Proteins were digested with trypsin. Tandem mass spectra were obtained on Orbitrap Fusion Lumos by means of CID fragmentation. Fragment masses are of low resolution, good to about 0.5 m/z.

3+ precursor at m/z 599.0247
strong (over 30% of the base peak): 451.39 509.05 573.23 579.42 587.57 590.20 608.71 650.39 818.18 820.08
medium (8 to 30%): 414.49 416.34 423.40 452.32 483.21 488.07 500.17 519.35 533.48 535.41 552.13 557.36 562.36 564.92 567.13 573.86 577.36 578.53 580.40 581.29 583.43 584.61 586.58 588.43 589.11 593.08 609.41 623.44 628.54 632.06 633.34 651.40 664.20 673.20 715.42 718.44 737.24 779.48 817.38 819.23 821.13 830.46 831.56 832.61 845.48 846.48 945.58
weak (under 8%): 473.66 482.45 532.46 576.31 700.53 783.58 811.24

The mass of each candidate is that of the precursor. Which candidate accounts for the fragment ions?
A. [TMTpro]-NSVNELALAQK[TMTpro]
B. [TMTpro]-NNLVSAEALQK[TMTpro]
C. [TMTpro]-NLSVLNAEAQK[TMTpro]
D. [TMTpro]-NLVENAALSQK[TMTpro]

[TMTpro]-NLSVLNAEAQK[TMTpro], choice C.

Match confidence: 99%
Fragment matches: 451.39 -> y1, 579.42 -> y2, 509.05 -> b7 2+, 608.71 -> b9 2+, 573.23 -> b8 2+, 650.39 -> y3, 580.40 -> y2 iso1, 452.32 -> y1 iso1, 718.44 -> b4, 673.20 -> b10 2+, 831.56 -> b5, 779.48 -> y4, 945.58 -> b6, 416.34 -> b5 2+, 589.11 -> y8 2+, 651.40 -> y3 iso1, 532.46 -> b2, 700.53 -> b4-H2O